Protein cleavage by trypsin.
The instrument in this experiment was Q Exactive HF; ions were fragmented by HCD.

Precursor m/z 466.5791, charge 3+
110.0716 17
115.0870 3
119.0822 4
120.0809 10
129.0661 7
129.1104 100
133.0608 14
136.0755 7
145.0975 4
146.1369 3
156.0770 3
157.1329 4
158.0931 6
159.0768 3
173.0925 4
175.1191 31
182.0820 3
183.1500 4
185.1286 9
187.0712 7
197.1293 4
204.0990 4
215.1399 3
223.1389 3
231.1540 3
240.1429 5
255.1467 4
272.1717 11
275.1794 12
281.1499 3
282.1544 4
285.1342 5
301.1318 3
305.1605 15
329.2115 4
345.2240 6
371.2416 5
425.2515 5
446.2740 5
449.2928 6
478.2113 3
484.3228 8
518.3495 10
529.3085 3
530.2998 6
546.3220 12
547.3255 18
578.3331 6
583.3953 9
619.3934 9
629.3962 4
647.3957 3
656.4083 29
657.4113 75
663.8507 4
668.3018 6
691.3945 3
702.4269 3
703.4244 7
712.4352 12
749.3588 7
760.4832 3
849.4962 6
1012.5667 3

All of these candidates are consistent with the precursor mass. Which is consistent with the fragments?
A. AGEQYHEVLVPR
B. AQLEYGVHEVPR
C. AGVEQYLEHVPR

Chosen: A (AGEQYHEVLVPR). Series b and y, matched ions: 11 for A, 4 for B and 5 for C.

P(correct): 0.99
Peaks accounted for: imm H at 110.07 | b2+ at 129.07 | imm Y at 136.08 | y1-NH3+ at 158.09 | y1+ at 175.12 | y2-NH3+ at 255.15 | y2+ at 272.17 | y3+ at 371.24 | y7++ at 425.25 | y4+ at 484.32 | y5+ at 583.40 | y11++ at 663.85 | y6+ at 712.44 | y7+ at 849.50 | y8+ at 1012.57